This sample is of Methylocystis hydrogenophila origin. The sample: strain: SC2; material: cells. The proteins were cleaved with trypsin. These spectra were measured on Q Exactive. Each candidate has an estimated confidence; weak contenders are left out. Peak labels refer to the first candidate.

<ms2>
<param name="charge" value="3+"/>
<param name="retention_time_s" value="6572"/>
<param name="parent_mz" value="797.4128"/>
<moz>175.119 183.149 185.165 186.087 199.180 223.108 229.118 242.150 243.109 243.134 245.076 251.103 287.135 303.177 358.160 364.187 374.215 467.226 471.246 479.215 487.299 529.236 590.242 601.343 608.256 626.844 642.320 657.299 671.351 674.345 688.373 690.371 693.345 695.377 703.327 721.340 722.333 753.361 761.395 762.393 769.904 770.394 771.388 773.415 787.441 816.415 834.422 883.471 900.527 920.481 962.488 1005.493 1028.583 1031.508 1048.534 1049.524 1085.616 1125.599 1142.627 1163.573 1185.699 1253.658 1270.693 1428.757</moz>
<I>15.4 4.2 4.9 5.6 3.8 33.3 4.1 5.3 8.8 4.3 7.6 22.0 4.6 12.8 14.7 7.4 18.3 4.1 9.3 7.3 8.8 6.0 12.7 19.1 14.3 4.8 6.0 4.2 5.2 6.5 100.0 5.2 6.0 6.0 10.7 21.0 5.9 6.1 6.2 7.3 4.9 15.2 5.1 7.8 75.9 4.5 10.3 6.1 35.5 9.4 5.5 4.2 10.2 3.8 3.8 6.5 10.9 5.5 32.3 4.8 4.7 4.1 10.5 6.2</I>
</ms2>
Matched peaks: y1 (175.119) | y2 (303.177) | y3 (374.215) | y4 (487.299) | y5 (601.343) | y6 (688.373) | y7 (787.441) | y8 (900.527) | y9 (1028.583) | y10 (1085.616) | y11 (1142.627) | y12 (1270.693) | y14 (1428.757) | b2 (251.103) | b3 (364.187) | b4 (479.215) | b5 (608.256) | b6 (721.340) | b7 (834.422) | b8 (962.488) | b9 (1049.524) | y6-NH3 (671.351) | y11-NH3 (1125.599) | y12-NH3 (1253.658) | y12-H2O++ (626.844) | y15-H2O++ (769.904) | y15-NH3++ (770.394) | b5-H2O (590.242) | b6-H2O (703.327) | b7-H2O (816.415) | b9-H2O (1031.508) | a2 (223.108) | a6 (693.345) | int QG (186.087) | int LD (229.118) | int LQ (242.150) | int QGG (243.109) | int EI (243.134) | int QSA (287.135) | int LDE (358.160) | int LDEI (471.246)
Proposed sequence: SYLDEILQSAQGGQLVSNLAQR (firm, 99%)
Modifications: none
Molecular formula: C102H168N30O36
Explained intensity: 83%
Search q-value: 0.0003
Order not shown by the fragments: S1-Y2
Probable second peptide in the scan: EDWDQFVEELAGR (2+), giving b2 (245.076) | y6 (674.345) | y7 (773.415) | y8 (920.481) | y10 (1163.573)